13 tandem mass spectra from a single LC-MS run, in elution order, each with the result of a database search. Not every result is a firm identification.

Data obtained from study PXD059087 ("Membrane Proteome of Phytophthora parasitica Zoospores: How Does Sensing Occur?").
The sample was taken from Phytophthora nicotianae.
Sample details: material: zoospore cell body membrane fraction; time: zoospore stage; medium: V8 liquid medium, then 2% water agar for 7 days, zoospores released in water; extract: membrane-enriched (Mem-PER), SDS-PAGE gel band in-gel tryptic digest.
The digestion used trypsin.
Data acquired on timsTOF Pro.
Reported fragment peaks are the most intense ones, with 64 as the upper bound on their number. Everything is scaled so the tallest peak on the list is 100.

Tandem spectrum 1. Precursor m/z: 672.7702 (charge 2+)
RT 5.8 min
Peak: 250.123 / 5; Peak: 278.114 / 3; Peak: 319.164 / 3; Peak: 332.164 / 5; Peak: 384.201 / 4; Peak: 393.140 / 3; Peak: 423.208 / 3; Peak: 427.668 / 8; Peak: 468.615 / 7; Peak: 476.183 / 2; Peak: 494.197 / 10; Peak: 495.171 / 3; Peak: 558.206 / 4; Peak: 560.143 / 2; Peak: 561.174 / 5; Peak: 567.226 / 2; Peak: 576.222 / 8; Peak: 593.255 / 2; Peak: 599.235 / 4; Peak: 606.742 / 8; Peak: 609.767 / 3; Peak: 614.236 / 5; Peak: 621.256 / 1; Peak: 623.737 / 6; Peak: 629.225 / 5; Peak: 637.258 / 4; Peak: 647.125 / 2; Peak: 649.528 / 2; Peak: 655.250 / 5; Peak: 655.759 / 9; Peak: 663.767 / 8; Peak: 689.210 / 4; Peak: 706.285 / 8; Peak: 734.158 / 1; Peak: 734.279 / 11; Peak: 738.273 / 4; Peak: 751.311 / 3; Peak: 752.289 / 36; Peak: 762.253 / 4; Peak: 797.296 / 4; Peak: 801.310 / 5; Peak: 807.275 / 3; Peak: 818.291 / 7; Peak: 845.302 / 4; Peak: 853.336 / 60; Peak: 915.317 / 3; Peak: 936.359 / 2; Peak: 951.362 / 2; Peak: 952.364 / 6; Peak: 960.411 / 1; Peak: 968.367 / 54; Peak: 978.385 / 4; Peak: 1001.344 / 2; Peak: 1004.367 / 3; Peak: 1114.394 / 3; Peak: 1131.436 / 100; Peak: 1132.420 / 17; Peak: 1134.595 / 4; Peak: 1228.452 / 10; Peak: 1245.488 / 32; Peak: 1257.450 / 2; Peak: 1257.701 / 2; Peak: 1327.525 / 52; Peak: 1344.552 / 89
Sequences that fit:
* VNYDTN[Deamidated]ENSC[Carbamidomethyl]K: 90%
* VNYDTNEN[Deamidated]SC[Carbamidomethyl]K: 5%
These differ only in where the modification sits.
Monoisotopic mass: 1343.5300 Da; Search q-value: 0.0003; Residues the ladder does not order: E7-N8, S9-K11
Identified fragments, assuming the first:
278.114 → int. NY
393.140 → int. NYD
495.171 → int. YDTN[Deamidated]
576.222 → b(5)-NH3
593.255 → b(5)
614.236 → y(10)-H2O^2
637.258 → y(5)
663.767 → precursor-H2O^2
734.279 → y(6)-H2O
752.289 → y(6)
853.336 → y(7)
951.362 → b(8)
968.367 → y(8)
1114.394 → y(9)-NH3
1131.436 → y(9)
1228.452 → y(10)-NH3
1245.488 → y(10)

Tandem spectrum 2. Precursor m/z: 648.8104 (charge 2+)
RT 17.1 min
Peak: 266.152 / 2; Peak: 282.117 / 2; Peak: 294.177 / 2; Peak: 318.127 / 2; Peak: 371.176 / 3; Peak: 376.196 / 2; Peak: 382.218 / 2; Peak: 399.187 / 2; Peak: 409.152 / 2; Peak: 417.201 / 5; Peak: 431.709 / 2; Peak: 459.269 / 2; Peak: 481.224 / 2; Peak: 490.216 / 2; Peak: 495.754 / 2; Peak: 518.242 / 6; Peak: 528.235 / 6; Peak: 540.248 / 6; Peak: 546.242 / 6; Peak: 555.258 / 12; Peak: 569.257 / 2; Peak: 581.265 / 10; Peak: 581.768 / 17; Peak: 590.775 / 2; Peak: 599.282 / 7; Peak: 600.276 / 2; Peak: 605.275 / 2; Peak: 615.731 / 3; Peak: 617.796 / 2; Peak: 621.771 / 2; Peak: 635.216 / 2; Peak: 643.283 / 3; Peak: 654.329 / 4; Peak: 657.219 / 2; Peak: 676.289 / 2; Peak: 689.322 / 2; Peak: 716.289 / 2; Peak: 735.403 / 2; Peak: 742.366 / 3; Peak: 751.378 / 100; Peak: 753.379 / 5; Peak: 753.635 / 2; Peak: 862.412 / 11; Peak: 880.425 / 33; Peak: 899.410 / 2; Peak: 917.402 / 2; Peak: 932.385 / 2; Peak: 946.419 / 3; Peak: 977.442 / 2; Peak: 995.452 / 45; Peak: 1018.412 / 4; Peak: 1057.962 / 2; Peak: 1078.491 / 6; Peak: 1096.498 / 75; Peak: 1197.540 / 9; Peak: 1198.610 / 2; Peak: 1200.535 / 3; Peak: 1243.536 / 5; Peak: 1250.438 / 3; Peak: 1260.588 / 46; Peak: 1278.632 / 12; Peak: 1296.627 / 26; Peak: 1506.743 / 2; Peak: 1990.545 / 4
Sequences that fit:
* VTTDEPVC[Propionamide]SFK: 75%
Identified fragments:
294.177 → y(2)
371.176 → int. PVC[Propionamide]
376.196 → y(6)^2
399.187 → b(4)-H2O
409.152 → int. C[Propionamide]SF
417.201 → b(4)
431.709 → y(7)-H2O^2
528.235 → b(5)-H2O
540.248 → y(9)-NH3^2
546.242 → b(5)
555.258 → y(4)
599.282 → y(10)^2
605.275 → int. PVC[Propionamide]SF
643.283 → b(6)
654.329 → y(5)
742.366 → b(7)
751.378 → y(6)
862.412 → y(7)-H2O
880.425 → y(7)
977.442 → y(8)-H2O
995.452 → y(8)
1078.491 → y(9)-H2O
1096.498 → y(9)
1197.540 → y(10)

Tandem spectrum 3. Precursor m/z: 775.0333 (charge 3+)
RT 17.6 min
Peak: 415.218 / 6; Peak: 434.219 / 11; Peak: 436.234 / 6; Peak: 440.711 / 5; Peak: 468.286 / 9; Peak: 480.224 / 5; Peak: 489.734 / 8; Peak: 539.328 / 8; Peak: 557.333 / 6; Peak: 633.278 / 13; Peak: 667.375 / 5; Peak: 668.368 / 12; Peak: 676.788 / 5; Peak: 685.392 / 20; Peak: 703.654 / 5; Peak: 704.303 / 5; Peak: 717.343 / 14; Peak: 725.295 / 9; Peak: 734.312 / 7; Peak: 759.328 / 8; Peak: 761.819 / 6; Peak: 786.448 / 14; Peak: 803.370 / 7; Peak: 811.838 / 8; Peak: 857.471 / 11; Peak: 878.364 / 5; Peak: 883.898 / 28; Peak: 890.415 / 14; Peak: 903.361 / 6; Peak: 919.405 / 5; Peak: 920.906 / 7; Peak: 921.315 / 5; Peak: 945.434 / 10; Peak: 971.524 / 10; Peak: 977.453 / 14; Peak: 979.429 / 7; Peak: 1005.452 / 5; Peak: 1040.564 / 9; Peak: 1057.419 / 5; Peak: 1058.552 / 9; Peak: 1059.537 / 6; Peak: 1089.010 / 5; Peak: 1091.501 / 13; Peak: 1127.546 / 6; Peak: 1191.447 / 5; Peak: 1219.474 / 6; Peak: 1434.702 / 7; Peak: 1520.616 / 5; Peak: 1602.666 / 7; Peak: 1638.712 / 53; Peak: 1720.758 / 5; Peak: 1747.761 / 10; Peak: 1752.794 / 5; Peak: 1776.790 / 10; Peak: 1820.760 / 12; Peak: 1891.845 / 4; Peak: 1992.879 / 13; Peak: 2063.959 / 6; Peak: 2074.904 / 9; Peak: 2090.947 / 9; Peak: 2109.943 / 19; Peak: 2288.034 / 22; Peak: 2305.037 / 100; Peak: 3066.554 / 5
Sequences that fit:
* LTVTAAQTANSC[Propionamide]NSDGNGIADTK: 90%
Monoisotopic mass: 2322.0758 Da; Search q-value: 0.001; Residues the ladder does not order: L1-T2, T4-A5, D15-G18, I19-K23
Identified fragments:
468.286 → b(5)-H2O
480.224 → y(10)-H2O^2
539.328 → b(6)-H2O
557.333 → b(6)
633.278 → y(12)^2
667.375 → b(7)-H2O
668.368 → b(7)-NH3
676.788 → y(13)^2
685.392 → b(7)
703.654 → y(21)^3
725.295 → y(14)-NH3^2
786.448 → b(8)
857.471 → b(9)
883.898 → y(17)^2
890.415 → y(9)
919.405 → y(18)^2
971.524 → b(10)
977.453 → y(10)
1005.452 → y(20)^2
1058.552 → b(11)
1091.501 → y(11)
1520.616 → y(15)-NH3
1638.712 → y(16)
1776.790 → b(18)
1820.760 → y(18)-NH3
1992.879 → y(20)-NH3
2090.947 → y(21)-H2O

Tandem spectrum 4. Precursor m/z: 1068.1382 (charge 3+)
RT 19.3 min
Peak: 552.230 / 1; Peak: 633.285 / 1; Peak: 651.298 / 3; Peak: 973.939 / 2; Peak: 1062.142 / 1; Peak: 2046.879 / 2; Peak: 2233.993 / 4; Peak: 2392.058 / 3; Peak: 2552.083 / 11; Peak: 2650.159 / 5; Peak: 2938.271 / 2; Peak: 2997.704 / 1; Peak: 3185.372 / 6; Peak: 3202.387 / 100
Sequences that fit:
* TYTDAVC[Carbamidomethyl]GTGETPTTVTASQGTNH[Oxidation]AC[Carbamidomethyl]AADTK: 20%
* TYTDAVC[Carbamidomethyl]GTGETP[Oxidation]TTVTASQGTNHAC[Carbamidomethyl]AADTK: 15%
These differ only in where the modification sits.
Identified fragments, assuming the first:
552.230 → b(5)
633.285 → b(6)-H2O
651.298 → b(6)
973.939 → y(19)^2
1062.142 → precursor-H2O^3
2233.993 → y(22)
2392.058 → y(24)
2552.083 → y(25)
2938.271 → y(29)
3202.387 → precursor

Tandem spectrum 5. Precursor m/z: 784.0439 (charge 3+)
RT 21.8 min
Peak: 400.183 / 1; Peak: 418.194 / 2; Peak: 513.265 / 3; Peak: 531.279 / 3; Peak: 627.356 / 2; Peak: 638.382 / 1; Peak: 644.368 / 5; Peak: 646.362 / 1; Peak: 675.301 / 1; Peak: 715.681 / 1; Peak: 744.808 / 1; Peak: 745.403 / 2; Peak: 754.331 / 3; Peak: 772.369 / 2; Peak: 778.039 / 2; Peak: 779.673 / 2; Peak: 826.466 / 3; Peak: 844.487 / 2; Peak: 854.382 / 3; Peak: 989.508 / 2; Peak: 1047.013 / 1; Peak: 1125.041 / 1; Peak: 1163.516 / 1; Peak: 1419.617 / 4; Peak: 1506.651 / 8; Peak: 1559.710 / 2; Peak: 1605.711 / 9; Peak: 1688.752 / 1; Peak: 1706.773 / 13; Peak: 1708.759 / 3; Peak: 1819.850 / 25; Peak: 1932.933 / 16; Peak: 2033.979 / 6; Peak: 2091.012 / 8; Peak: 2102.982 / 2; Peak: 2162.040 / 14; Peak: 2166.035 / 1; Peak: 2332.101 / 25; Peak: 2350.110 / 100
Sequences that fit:
* TSAGTLLTVSAADGSTHAC[Carbamidomethyl]VSDTK: 90%
Monoisotopic mass: 2349.1118 Da; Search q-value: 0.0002; Termini: one end was not made by the enzyme; Residues the ladder does not order: A11-D22, T23-K24
Identified fragments:
400.183 → b(5)-H2O
418.194 → b(5)
513.265 → b(6)-H2O
531.279 → b(6)
644.368 → b(7)
745.403 → b(8)
778.039 → precursor-H2O^3
826.466 → b(9)-H2O
844.487 → b(9)
1125.041 → y(23)^2
1419.617 → y(14)
1506.651 → y(15)
1605.711 → y(16)
1688.752 → y(17)-H2O
1706.773 → y(17)
1819.850 → y(18)
1932.933 → y(19)
2033.979 → y(20)
2091.012 → y(21)
2102.982 → b(22)
2162.040 → y(22)
2350.110 → precursor

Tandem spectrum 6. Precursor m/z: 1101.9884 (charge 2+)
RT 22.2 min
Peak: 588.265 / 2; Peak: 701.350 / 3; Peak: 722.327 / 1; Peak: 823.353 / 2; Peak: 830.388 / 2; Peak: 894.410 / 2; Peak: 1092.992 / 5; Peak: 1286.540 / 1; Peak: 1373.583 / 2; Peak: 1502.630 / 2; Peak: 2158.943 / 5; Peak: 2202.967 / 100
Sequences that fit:
* SADGSAVIQ[Deamidated]SYNDATC[Carbamidomethyl]GTAGTR: 85%
* SADGSAVIQSYNDATC[Carbamidomethyl]GTAGTR at M+1: 5%
Deamidation and a 13C precursor both add about 1 Da.
Monoisotopic mass: 2201.9495 Da; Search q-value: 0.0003; Residues the ladder does not order: S1-V7, Y11-D13, A14-T15, C16-R22
Identified fragments, assuming the first:
588.265 → b(7)
701.350 → b(8)
722.327 → y(7)
830.388 → b(9)
894.410 → y(9)
1092.992 → precursor-H2O^2
1286.540 → y(12)
1373.583 → y(13)
1502.630 → y(14)
2202.967 → precursor

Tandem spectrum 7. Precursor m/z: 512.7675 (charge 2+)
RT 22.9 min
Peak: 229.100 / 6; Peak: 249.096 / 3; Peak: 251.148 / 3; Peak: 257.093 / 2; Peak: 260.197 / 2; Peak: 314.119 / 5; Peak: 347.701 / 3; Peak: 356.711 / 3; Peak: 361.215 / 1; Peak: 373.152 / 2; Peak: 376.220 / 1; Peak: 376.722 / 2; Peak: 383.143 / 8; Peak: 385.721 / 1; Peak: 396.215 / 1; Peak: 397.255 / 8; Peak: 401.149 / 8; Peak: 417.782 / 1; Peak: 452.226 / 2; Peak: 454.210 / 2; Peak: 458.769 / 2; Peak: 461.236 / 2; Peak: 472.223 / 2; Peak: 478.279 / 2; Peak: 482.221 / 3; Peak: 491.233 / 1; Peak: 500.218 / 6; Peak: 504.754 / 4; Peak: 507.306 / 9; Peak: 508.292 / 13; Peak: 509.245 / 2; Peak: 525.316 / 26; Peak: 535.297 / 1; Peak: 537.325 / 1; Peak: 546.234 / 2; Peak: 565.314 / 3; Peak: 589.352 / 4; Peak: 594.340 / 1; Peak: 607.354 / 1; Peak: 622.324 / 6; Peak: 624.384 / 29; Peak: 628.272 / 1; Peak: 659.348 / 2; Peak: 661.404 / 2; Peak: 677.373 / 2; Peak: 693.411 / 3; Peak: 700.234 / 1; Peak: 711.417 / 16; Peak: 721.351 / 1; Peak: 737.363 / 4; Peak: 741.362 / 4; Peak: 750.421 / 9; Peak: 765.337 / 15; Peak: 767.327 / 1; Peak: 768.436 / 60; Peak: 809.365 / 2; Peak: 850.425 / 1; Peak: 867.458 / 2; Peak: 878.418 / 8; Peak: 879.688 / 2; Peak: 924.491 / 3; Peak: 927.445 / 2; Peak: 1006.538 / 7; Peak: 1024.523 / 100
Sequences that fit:
* C[Pyro-carbamidomethyl]LGSVQHLK: 75%
Identified fragments:
229.100 → a(2)
251.148 → int. HL
257.093 → b(2)
260.197 → y(2)
314.119 → b(3)
347.701 → y(6)-NH3^2
373.152 → a(4)
383.143 → b(4)-H2O
397.255 → y(3)
401.149 → b(4)
452.226 → int. SVQH
472.223 → a(5)
478.279 → int. VQHL
500.218 → b(5)
507.306 → y(4)-H2O
508.292 → y(4)-NH3
525.316 → y(4)
607.354 → y(5)-NH3
624.384 → y(5)
628.272 → b(6)
693.411 → y(6)-H2O
711.417 → y(6)
750.421 → y(7)-H2O
765.337 → b(7)
768.436 → y(7)
850.425 → a(8)
878.418 → b(8)
1024.523 → precursor

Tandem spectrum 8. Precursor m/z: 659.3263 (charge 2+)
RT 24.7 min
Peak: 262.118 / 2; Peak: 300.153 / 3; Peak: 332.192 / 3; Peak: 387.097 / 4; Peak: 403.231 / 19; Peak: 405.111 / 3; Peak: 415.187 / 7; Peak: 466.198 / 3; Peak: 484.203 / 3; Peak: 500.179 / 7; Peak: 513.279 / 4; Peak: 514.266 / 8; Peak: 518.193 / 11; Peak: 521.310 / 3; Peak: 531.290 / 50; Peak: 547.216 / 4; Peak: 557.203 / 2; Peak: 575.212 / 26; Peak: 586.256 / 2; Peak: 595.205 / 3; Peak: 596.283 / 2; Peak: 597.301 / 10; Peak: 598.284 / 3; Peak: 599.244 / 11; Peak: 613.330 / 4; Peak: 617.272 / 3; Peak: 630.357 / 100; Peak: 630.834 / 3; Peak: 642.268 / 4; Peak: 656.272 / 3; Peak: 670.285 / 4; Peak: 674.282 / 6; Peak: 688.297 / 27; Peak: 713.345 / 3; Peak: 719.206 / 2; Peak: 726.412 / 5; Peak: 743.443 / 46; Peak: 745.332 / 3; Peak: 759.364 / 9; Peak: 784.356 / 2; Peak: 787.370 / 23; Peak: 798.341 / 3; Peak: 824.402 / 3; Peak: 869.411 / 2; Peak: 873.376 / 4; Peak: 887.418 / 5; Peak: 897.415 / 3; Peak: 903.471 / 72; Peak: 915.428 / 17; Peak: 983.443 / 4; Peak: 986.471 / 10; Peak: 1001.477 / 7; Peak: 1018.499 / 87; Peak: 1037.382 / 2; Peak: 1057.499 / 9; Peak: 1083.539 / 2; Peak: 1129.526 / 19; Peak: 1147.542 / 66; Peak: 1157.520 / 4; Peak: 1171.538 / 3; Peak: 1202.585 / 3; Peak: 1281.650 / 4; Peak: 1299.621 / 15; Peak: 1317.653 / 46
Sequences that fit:
* GLQ[Deamidated]DC[Carbamidomethyl]IVQAANK: 99%
Monoisotopic mass: 1316.6395 Da; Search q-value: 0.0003; Residues the ladder does not order: G1-L2
Identified fragments:
300.153 → b(3)
332.192 → y(3)
403.231 → y(4)
405.111 → int. Q[Deamidated]DC[Carbamidomethyl]
415.187 → b(4)
514.266 → y(5)-NH3
518.193 → int. LQ[Deamidated]DC[Carbamidomethyl]
531.290 → y(5)
547.216 → a(5)
557.203 → b(5)-H2O
575.212 → b(5)
613.330 → y(6)-NH3
630.357 → y(6)
670.285 → b(6)-H2O
688.297 → b(6)
726.412 → y(7)-NH3
743.443 → y(7)
787.370 → b(7)
897.415 → b(8)-H2O
903.471 → y(8)
915.428 → b(8)
986.471 → b(9)
1001.477 → y(9)-NH3
1018.499 → y(9)
1057.499 → b(10)
1129.526 → y(10)-H2O
1147.542 → y(10)
1171.538 → b(11)
1317.653 → precursor

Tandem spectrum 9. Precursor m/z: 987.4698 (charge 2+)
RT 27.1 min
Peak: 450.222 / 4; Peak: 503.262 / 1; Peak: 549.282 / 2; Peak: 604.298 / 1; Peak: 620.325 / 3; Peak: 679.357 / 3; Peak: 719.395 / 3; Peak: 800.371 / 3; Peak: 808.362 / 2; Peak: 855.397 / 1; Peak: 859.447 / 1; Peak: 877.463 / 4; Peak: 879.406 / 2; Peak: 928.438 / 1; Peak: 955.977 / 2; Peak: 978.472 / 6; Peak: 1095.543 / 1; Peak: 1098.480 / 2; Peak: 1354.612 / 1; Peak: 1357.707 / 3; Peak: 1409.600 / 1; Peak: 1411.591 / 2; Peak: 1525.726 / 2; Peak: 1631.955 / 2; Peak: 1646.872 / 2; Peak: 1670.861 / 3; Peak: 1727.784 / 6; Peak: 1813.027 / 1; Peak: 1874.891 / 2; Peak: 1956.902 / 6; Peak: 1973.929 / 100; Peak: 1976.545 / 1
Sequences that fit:
* VFGAGATGM[Oxidation]AW[Dioxidation]SAVAVSESK: 90%
Monoisotopic mass: 1972.9200 Da; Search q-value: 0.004; Residues the ladder does not order: G3-A4, G5-A6, G8-M9, S12-A13, S17-K20
Identified fragments:
450.222 → y(4)
503.262 → b(6)
549.282 → y(5)
604.298 → b(7)
620.325 → y(6)
719.395 → y(7)
800.371 → y(16)^2
808.362 → b(9)
855.397 → y(18)-H2O^2
859.447 → y(9)-H2O
877.463 → y(9)
879.406 → b(10)
978.472 → precursor-H2O^2
1095.543 → y(10)
1354.612 → b(14)
1727.784 → y(18)
1874.891 → y(19)
1973.929 → precursor

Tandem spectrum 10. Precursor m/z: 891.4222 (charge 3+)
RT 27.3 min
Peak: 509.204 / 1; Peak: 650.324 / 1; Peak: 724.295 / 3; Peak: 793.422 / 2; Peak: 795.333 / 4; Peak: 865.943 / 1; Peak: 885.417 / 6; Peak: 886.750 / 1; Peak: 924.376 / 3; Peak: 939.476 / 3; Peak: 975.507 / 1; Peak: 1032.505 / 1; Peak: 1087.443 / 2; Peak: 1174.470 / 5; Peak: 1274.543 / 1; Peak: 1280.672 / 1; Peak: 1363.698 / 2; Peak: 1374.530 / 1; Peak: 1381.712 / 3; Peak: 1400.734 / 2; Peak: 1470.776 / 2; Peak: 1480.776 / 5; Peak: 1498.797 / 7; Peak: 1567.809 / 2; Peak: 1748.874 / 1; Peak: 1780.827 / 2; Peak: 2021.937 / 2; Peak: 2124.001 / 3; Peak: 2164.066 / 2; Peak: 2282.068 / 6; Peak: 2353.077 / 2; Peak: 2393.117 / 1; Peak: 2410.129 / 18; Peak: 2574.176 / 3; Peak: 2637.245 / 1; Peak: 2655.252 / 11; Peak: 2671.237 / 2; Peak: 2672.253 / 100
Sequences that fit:
* VYGAGTTPLHLTSTVSYEANTN[Deamidated]SC[Carbamidomethyl]K: 70%
* VYGAGTTPLHLTSTVSYEAN[Deamidated]TNSC[Carbamidomethyl]K: 15%
These differ only in where the modification sits.
Identified fragments, assuming the first:
509.204 → y(4)
724.295 → y(6)
793.422 → b(16)^2
795.333 → y(7)
865.943 → b(17)-H2O^2
885.417 → precursor-H2O^3
924.376 → y(8)
939.476 → b(18)^2
1087.443 → y(9)
1174.470 → y(10)
1280.672 → b(13)-H2O
1381.712 → b(14)-H2O
1480.776 → b(15)-H2O
1498.797 → b(15)
1567.809 → b(16)-H2O
2124.001 → y(19)
2164.066 → b(21)
2282.068 → y(21)
2393.117 → y(23)-NH3
2410.129 → y(23)
2672.253 → precursor

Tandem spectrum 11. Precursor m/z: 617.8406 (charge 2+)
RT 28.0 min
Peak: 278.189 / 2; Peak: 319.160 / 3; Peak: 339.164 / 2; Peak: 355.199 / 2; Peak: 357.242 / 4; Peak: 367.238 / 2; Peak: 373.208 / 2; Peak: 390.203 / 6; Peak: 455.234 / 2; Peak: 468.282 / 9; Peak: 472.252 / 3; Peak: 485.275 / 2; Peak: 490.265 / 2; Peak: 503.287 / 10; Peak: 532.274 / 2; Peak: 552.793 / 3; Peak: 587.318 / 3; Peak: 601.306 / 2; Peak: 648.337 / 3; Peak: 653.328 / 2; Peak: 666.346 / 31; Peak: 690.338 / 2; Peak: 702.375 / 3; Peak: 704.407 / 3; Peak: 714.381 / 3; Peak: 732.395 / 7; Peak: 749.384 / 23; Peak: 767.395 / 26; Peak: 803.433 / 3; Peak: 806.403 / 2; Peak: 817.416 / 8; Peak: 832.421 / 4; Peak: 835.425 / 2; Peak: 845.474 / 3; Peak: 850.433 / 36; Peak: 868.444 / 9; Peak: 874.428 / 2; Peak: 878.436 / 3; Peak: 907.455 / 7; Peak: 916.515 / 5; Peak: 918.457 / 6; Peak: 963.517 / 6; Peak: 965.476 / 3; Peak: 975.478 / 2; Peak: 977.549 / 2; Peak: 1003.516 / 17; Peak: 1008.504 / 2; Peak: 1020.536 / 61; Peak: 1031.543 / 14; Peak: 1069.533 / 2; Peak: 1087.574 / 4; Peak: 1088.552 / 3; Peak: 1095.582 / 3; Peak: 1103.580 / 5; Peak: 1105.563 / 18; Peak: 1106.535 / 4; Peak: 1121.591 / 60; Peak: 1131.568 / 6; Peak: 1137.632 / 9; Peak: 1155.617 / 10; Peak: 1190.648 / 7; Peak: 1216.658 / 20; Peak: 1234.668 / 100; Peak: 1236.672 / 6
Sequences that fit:
* LTGIT[Dehydrated]TYLADGK: 60%
* LTGITT[Dehydrated]YLADGK: 25%
These differ only in where the modification sits.
Identified fragments, assuming the first:
319.160 → y(3)
355.199 → int. TGIT[Dehydrated]
367.238 → b(4)-H2O
390.203 → y(4)
468.282 → b(5)
485.275 → y(5)-H2O
503.287 → y(5)
648.337 → y(6)-H2O
666.346 → y(6)
714.381 → b(7)-H2O
732.395 → b(7)
749.384 → y(7)-H2O
767.395 → y(7)
832.421 → y(8)-H2O
845.474 → b(8)
850.433 → y(8)
916.515 → b(9)
963.517 → y(9)
1003.516 → y(10)-NH3
1020.536 → y(10)
1031.543 → b(10)
1103.580 → y(11)-H2O
1121.591 → y(11)
1234.668 → precursor

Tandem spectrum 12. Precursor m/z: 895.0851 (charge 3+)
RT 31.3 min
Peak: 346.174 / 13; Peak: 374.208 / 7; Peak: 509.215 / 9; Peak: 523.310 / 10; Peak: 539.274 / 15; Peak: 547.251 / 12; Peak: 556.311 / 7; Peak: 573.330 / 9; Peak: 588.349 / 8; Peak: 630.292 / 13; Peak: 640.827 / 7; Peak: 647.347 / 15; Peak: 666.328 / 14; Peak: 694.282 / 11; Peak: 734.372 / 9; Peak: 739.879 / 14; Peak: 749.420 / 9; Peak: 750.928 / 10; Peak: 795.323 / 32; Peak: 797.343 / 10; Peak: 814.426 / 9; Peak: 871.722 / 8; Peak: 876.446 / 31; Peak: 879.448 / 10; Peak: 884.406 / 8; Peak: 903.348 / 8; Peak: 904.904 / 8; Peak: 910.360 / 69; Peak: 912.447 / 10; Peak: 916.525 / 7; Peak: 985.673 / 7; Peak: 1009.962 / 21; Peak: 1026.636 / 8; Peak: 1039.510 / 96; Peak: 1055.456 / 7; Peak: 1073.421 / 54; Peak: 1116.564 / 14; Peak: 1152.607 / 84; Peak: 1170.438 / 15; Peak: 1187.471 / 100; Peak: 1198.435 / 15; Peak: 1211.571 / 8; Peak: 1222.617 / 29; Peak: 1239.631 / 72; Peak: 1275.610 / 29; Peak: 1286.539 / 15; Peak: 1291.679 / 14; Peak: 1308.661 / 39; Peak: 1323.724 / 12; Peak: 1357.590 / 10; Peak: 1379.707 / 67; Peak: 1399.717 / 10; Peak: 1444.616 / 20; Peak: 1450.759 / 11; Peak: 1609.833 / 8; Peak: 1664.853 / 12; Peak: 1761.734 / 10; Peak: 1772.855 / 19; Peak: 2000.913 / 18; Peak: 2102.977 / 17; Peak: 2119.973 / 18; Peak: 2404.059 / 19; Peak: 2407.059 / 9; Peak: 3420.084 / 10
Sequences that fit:
* VYGSGTTPLYLSSAVNYDTNAN[Deamidated]SC[Carbamidomethyl]K: 50%
* VYGSGTTPLYLSSAVNYDTN[Deamidated]ANSC[Carbamidomethyl]K: 40%
These differ only in where the modification sits.
Identified fragments, assuming the first:
374.208 → int. PLY
547.251 → b(6)-H2O
694.282 → y(6)
795.323 → y(7)
876.446 → b(9)
910.360 → y(8)
1039.510 → b(10)
1073.421 → y(9)
1152.607 → b(11)
1170.438 → y(10)-NH3
1187.471 → y(10)
1239.631 → b(12)
1286.539 → y(11)
1308.661 → b(13)-H2O
1357.590 → y(12)
1379.707 → b(14)-H2O
1444.616 → y(13)
2000.913 → y(18)-NH3
2404.059 → y(23)-NH3

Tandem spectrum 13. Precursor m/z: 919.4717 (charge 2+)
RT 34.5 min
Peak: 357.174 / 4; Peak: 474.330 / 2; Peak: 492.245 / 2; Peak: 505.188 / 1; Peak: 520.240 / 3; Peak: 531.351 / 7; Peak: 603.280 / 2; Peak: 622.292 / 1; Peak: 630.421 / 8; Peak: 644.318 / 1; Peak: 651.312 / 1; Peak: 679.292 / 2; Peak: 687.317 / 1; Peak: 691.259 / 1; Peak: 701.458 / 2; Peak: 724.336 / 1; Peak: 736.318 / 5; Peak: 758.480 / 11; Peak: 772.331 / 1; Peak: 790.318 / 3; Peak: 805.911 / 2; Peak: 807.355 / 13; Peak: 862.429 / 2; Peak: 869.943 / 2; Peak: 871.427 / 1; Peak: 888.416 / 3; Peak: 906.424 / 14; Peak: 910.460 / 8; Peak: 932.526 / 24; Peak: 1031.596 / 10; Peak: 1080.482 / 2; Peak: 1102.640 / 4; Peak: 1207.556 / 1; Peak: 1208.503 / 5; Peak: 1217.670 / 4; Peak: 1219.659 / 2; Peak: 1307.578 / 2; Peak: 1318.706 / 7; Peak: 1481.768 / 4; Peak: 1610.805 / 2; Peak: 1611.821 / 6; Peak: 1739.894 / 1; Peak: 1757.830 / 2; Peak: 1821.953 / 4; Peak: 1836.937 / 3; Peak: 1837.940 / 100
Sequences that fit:
* VQEYTDAVC[Propionamide]GAVGTLLK: 90%
Monoisotopic mass: 1836.9292 Da; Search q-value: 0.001; Residues the ladder does not order: T14-K17
Identified fragments:
357.174 → b(3)
474.330 → y(4)
492.245 → a(4)
520.240 → b(4)
531.351 → y(5)
603.280 → b(5)-H2O
630.421 → y(6)
701.458 → y(7)
736.318 → b(6)
758.480 → y(8)
805.911 → y(15)^2
807.355 → b(7)
869.943 → y(16)^2
888.416 → b(8)-H2O
906.424 → b(8)
910.460 → precursor-H2O^2
932.526 → y(9)
1031.596 → y(10)
1102.640 → y(11)
1217.670 → y(12)
1318.706 → y(13)
1481.768 → y(14)
1610.805 → y(15)
1837.940 → precursor